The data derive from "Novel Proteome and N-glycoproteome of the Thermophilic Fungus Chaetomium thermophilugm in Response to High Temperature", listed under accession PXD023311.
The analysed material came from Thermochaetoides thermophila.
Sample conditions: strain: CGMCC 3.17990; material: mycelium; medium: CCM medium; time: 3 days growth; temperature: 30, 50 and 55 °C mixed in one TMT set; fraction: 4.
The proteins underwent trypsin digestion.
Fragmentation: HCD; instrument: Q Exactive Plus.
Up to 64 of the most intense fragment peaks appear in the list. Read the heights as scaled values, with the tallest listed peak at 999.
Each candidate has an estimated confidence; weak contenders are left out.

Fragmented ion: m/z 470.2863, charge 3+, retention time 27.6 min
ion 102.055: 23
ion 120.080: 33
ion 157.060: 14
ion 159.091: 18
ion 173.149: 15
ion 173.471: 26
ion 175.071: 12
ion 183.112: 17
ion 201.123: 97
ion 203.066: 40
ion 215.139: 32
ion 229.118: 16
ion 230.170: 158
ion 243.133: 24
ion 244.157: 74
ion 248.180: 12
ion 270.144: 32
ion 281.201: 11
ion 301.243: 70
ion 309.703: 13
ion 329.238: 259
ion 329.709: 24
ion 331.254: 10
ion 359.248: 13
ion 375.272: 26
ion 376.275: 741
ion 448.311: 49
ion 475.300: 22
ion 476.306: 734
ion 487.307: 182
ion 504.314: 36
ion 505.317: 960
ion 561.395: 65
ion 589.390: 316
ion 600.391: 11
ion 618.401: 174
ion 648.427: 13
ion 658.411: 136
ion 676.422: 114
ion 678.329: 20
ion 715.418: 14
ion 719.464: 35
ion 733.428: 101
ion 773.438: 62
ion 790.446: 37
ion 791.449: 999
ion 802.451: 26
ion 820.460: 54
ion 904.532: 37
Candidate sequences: {"[TMT6plex]-VFISDLEK[TMT6plex]": 0.99}
Formula: C60[13C]8H111N11[15N]2O18; Theoretical neutral mass: 1407.8379 Da; Explained intensity: 94%; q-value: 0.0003; Protein's organism: Chaetomium thermophilum; Order not shown by the fragments: none
Peak identities:
376.275,y(1)
505.317,y(2)
618.401,y(3)
309.703,y(3)++
733.428,y(4)
820.460,y(5)
329.238,b(1)
476.306,b(2)
589.390,b(3)
676.422,b(4)
791.449,b(5)
904.532,b(6)
359.248,y(1)-NH3
487.307,y(2)-H2O
244.157,y(2)-H2O++
600.391,y(3)-H2O
715.418,y(4)-H2O
802.451,y(5)-H2O
658.411,b(4)-H2O
773.438,b(5)-H2O
301.243,a(1)
448.311,a(2)
561.395,a(3)
648.427,a(4)
175.071,internal SD-CO
183.112,internal IS-H2O
201.123,internal IS
203.066,internal SD
215.139,internal LE-CO
229.118,internal DL
243.133,internal LE
102.055,immonium E
120.080,immonium F
230.170,cleaved tag